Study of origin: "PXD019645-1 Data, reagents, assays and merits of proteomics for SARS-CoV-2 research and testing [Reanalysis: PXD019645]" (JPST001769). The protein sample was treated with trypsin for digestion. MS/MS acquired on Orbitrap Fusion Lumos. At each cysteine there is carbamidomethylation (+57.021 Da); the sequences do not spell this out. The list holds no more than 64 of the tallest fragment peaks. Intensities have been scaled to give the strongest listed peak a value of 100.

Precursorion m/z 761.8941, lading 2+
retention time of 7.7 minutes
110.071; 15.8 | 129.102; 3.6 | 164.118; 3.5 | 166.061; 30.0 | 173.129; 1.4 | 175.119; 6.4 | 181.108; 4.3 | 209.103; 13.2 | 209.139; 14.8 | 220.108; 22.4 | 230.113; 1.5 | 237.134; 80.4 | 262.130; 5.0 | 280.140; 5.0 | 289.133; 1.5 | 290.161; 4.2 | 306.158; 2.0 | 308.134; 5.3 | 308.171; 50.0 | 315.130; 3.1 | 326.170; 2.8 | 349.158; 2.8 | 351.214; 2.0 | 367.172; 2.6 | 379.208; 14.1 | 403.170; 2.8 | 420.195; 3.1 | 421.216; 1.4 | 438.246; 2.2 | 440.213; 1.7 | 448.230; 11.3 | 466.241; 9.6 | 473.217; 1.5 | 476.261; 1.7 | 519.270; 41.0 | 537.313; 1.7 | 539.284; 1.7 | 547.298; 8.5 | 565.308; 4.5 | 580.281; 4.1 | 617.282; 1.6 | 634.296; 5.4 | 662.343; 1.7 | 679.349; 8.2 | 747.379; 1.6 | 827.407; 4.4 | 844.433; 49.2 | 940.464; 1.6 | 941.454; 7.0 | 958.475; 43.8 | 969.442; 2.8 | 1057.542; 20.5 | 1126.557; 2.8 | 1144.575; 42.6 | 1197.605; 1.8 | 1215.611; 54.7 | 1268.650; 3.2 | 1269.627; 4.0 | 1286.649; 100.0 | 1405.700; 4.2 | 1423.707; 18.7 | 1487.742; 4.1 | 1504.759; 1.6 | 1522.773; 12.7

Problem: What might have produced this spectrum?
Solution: VHAASVNPIDVNMR
Posterior probability: 0.99

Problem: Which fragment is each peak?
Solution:
1286.649	y12
237.134	b2
1215.611	y11
308.171	b3
844.433	y7
958.475	y8
1144.575	y10
519.270	y4
1057.542	y9
1423.707	y13
110.071	H immonium
209.139	a2
379.208	b4
209.103	HA internal
1522.773	precursor
448.230	b5-H2O
466.241	b5
547.298	b6-H2O
679.349	b7
941.454	y8-NH3
175.119	y1
634.296	y5
280.140	HAA internal
565.308	b6
827.407	y7-NH3
181.108	HA-CO internal
290.161	b3-H2O
1405.700	y13-H2O
1269.627	y12-NH3
1126.557	y10-H2O
326.170	PID internal
367.172	HAAS internal
438.246	a5
351.214	a4
306.158	y2
1197.605	y11-H2O
440.213	NPID internal
539.284	PIDVN internal
537.313	a6
940.464	y8-H2O
747.379	y6
289.133	y2-NH3
230.113	AAS internal